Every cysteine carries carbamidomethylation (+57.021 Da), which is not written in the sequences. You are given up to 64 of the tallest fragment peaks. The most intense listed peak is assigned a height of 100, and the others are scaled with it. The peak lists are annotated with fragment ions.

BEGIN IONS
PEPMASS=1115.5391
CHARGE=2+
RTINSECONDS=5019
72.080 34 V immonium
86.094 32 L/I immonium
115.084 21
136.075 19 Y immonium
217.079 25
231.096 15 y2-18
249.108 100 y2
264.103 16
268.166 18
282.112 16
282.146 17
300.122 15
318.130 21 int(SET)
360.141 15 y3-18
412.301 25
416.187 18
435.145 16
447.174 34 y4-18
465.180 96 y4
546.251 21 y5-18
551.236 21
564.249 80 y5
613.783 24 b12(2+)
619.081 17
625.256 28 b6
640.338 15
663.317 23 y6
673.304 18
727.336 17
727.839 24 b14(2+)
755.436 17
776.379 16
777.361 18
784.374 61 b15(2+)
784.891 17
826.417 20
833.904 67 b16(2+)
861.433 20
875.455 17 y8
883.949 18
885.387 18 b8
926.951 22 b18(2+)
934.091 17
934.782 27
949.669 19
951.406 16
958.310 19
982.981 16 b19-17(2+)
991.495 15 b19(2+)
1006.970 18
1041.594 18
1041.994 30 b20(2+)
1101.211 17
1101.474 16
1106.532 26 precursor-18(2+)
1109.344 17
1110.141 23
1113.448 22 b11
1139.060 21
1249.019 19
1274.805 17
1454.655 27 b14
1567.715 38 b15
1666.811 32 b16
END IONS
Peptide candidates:
1) SGHIDDPYGGNIEVLVVSETE - 99%
Modified residues: none
Theoretical neutral mass: 2229.0437 Da
Precursor mass error: +8.9 ppm
Explained intensity: 59%
Backbone bonds with an ion: 12 of 20
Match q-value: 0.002
Protein match: Uncharacterized protein (HFX_5226, I3R9Z8)
Peptide ends: one end was not made by the enzyme
Residues whose order the peaks leave open: S1-D6, P7-Y8, G9-N11

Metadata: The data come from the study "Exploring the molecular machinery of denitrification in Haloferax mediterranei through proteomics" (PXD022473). The sample under study is from Haloferax mediterranei ATCC 33500. Sample conditions: strain: R-4 (ATCC 33500); material: membrane fraction (detergent micelles); genotype: wild type; treatment: anaerobic with 50 mM nitrate (denitrifying); time: 6 days anaerobic incubation; medium: 20% salt water with 0.5% yeast extract; extract: Triton X-100 solubilised membrane proteins; method: reversed-phase peptide LC, positive ESI QTOF, Auto MS/MS. Proteolysis: trypsin. Acquired with CID fragmentation.